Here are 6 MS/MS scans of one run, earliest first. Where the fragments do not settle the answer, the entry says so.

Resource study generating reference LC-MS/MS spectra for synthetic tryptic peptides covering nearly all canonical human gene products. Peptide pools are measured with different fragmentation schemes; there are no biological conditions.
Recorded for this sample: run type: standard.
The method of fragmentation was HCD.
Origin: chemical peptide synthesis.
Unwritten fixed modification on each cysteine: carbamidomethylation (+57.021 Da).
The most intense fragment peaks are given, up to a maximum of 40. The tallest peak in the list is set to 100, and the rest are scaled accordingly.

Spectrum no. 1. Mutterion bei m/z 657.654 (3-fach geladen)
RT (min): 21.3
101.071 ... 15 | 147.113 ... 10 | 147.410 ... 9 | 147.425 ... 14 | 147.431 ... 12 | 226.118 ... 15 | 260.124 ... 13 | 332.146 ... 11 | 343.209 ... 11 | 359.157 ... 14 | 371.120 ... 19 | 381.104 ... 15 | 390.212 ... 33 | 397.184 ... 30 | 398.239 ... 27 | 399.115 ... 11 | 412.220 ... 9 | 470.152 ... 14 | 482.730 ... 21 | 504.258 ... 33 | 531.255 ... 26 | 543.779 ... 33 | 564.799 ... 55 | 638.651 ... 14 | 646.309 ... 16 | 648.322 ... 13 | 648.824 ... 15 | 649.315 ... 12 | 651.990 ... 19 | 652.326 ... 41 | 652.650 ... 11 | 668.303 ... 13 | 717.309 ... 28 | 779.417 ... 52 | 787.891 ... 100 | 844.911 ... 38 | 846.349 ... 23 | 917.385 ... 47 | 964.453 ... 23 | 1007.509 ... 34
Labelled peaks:
343.209	y3 +PAR
779.417	y7
390.212	y7^2
1007.509	y9 +PM
504.258	y9^2
652.326	y12^2 +PQA
787.891	y15^2 +PSS
844.911	y16^2 +N
638.651	y18^3 +PQ
397.184	b4
668.303	b7 +PSS
964.453	b10 +PQA
226.118	internal-PQ
101.071	immonium Q
Best candidate: GPQNPSSPQAPMPTTHPAR [90%]

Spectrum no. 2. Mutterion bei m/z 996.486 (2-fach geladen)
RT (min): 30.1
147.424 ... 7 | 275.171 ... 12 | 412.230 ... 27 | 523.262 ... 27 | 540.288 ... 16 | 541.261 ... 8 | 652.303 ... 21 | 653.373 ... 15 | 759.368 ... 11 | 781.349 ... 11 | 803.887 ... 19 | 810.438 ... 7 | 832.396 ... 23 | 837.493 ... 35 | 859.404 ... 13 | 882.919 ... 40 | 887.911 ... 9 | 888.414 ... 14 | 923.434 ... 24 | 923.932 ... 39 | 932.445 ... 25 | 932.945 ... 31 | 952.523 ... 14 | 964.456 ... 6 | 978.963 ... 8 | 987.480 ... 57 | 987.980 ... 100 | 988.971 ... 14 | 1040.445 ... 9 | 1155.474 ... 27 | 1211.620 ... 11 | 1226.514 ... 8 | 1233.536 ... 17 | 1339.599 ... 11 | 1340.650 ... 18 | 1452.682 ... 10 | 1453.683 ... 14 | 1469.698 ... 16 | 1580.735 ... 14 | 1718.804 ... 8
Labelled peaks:
275.171	y3 +GAK
412.230	y4 +H
540.288	y5 +Q
653.373	y6 +L
837.493	y8 +AL
952.523	y9 +D
1211.620	y11 +CV
1340.650	y12 +E
1469.698	y13 +E
803.887	y14^2 +H
832.396	y15^2 +G
882.919	y16^2 +T
932.445	y17^2 +V
523.262	b6
652.303	b7 +E
781.349	b8 +E
1040.445	b10 +CV
1155.474	b11 +D
1226.514	b12 +A
1339.599	b13 +L
1452.682	b14 +L
1580.735	b15 +Q
859.404	b16^2 +H
887.911	b17^2 +G
923.434	b18^2 +A
923.932	y17-NH3^2
987.480	prec-H2O^2
987.980	prec-NH3^2
888.414	b17^2 13C
932.945	y17^2 13C
1453.683	b14 13C
Best candidate: GAVTGHEECVDALLQHGAK [99%]

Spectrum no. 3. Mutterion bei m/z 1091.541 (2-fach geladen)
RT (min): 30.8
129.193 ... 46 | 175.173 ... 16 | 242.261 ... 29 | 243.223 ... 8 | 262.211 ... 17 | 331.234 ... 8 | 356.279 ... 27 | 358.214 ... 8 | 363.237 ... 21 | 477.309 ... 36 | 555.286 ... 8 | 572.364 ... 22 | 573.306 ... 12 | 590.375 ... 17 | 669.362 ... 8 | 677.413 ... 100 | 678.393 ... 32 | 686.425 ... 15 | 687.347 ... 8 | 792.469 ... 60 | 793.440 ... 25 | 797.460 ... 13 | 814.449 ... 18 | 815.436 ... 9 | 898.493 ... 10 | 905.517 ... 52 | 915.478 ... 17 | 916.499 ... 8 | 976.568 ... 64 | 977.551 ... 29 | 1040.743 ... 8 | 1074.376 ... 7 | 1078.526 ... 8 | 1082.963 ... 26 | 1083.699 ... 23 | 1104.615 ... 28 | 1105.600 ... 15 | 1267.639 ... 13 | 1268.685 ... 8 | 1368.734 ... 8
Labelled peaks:
1267.639	y11
1078.526	b9
573.306	y5-NH3
555.286	b5-NH3
687.347	b12-NH3^2
Best candidate: LKNSENQTYQALDSLNTSR [60%]

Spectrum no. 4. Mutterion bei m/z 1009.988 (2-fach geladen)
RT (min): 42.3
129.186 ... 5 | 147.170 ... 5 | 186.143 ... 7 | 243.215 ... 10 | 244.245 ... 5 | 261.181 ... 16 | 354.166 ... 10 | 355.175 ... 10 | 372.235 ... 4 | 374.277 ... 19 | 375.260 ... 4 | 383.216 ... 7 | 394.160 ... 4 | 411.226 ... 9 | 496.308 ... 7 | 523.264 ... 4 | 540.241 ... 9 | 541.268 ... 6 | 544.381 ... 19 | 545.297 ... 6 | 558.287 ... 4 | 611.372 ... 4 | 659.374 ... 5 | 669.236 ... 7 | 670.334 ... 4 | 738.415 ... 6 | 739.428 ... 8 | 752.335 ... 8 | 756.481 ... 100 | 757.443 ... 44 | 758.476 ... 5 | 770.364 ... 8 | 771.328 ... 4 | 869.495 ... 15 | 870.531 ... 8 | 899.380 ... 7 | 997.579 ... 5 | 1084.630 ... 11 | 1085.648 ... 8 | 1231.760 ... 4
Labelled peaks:
659.374	y6
869.495	y8 +IP
997.579	y9 +Q
738.415	y7-H2O
669.236	b7-H2O
Best candidate: EGGQGEETFSQIPDGILNK [60%]

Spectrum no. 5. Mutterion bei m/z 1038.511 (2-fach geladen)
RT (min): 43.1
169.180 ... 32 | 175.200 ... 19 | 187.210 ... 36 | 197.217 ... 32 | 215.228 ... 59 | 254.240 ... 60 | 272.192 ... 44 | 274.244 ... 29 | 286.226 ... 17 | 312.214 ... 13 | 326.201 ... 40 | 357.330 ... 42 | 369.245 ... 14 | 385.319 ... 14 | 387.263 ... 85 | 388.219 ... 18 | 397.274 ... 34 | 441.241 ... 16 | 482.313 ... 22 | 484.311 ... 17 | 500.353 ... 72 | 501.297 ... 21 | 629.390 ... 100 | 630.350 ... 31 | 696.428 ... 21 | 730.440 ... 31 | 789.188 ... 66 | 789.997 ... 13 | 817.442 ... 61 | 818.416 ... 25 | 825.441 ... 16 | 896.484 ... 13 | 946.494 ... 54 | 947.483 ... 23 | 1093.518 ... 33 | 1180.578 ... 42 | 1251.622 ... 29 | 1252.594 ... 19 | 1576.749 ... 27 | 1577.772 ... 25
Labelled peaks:
1093.518	y9
1576.749	y14
825.441	b8
896.484	b9 +A
Best candidate: ITGLDPVEASFESTPEEVR [60%]

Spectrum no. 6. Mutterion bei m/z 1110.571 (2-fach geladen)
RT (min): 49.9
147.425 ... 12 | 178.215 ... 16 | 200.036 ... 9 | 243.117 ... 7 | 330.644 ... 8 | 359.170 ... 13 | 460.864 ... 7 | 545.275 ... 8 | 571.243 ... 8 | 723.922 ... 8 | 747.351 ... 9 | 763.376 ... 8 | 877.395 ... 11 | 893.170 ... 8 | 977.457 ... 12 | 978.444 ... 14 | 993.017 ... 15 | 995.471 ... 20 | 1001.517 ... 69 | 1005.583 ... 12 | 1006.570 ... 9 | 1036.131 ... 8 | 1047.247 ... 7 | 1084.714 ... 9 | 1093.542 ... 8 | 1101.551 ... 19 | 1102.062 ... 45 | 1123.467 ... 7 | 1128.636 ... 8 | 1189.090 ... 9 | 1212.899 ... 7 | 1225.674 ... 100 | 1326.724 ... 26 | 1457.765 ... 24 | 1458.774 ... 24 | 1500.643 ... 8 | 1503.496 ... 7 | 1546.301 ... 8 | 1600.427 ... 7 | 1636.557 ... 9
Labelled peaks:
1225.674	y10
1326.724	y11 +T
1457.765	y12 +M
1001.517	y17^2
763.376	b7
995.471	b9 +MT
877.395	b8-NH3
977.457	b9-H2O
978.444	b9-NH3
1102.062	prec-NH3^2
359.170	internal-PFN
545.275	internal-PFNSV
1458.774	y12 13C
Best candidate: FAPFNSVMTPPPVHYLQFK [90%]